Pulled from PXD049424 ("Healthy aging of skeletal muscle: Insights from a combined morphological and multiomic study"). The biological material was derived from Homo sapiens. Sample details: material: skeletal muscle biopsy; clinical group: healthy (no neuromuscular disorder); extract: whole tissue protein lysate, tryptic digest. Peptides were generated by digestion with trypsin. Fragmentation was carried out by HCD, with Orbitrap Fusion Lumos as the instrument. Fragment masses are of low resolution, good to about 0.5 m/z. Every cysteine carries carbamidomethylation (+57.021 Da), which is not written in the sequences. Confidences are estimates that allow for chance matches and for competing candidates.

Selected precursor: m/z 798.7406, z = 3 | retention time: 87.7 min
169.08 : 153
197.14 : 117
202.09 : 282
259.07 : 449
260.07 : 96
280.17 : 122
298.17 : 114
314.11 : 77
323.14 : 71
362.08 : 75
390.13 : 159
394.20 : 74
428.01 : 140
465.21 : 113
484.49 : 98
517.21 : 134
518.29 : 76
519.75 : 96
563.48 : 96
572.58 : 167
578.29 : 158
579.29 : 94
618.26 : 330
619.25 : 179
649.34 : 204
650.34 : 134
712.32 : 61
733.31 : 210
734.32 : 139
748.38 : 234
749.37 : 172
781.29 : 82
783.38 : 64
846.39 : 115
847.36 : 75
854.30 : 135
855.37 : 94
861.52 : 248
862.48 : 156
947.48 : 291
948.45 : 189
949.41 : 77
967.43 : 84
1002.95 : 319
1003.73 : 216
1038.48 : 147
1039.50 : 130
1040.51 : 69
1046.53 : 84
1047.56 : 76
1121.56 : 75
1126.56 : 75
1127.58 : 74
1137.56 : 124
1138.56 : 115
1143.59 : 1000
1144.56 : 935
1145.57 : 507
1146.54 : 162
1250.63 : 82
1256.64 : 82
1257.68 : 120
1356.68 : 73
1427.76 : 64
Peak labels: 619.25 y5; 734.32 y6 +D; 948.45 y8 +TL; 1144.56 y10 +PV; 1257.68 y11 +L; 1356.68 y12 +V; 1427.76 y13 +A; 1002.95 y20²⁺; 202.09 b2 +NS; 259.07 b3 +G; 390.13 b4 +M; 712.32 b8; 783.38 b9 +A; 854.30 b10 +A; 967.43 b11 +I; 1038.48 b12 +A; 519.75 b12²⁺; 1137.56 b13 +V; 1250.63 b14 +L; 1126.56 y10-H2O; 362.08 a4; 855.37 b10 iso1; 1145.57 y10 iso1
Candidate peptides: {"NSGMPPGAAAIAVLPVTLDTPMN[Deamidated]R": "80%"}
Measured neutral mass: 2393.200 Da